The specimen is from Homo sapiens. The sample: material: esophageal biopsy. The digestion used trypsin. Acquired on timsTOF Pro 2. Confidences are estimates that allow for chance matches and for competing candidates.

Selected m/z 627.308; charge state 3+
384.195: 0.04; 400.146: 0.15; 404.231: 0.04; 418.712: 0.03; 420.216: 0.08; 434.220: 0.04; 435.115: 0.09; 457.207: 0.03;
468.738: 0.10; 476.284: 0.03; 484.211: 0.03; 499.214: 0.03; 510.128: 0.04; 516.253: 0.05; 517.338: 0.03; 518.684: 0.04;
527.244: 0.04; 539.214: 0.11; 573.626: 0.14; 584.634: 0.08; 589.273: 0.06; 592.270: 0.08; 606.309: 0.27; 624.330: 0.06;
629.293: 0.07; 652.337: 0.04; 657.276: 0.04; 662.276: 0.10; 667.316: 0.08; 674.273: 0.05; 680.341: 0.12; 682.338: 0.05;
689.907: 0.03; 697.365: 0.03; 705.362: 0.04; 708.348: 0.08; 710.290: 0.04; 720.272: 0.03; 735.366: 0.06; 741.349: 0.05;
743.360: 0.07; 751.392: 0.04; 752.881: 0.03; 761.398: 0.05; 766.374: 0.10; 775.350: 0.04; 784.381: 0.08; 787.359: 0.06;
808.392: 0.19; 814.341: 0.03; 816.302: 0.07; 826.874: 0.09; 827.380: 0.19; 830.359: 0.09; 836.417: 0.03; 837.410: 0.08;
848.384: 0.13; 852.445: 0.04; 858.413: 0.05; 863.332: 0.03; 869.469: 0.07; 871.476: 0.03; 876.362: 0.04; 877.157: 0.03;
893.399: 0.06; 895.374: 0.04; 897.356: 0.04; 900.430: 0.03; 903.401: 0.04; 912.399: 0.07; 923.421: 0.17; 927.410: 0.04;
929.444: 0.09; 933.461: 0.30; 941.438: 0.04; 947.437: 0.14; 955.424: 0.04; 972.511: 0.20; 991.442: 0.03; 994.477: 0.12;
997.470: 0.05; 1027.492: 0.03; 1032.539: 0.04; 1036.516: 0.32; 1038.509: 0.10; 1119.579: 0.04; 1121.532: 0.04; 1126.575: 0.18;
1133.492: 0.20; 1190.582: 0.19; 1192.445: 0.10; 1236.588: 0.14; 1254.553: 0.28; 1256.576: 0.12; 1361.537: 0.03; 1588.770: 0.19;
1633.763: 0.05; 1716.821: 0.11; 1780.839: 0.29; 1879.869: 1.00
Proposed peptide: VKGDM[+15.9949]DVSVPKVEGEM[+15.9949]K 0.90
Modified residues: oxidation on M5 and oxidation on M16
Calculated mass: 1878.9067 Da
Species: Homo sapiens
Annotated peaks: 933.46 [y8], 1780.84 [y16], 947.44 [b9], 848.38 [b8], 662.28 [b6], 929.44 [b9-H2O], 830.36 [b8-H2O], 826.87 [y15²⁺], 784.38 [b8-CH4SO], 869.47 [y8-CH4SO], 858.41 [b16-H2O²⁺], 1032.54 [y9], 1119.58 [y10], 1027.49 [b10-NH3], 836.42 [y7], 418.71 [y7²⁺]
Looks chimeric with: AM[+15.9949]LDQLM[+15.9949]GTSR (2+), giving 420.22 [y4], 680.34 [y6], 808.39 [y7], 923.42 [y8]